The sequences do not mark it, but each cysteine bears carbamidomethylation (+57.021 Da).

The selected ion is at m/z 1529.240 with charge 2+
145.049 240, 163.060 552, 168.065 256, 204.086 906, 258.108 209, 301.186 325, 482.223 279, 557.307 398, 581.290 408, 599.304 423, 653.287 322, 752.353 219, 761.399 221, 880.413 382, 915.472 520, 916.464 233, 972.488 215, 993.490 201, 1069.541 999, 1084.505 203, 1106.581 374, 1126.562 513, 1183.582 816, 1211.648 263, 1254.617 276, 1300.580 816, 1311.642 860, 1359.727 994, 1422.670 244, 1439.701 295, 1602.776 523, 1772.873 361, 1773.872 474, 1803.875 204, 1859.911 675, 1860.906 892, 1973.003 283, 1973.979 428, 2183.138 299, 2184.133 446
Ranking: none found
Measured neutral mass: 3056.465 Da

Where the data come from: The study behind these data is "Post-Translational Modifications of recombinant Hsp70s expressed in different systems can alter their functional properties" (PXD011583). These spectra were measured on Q Exactive.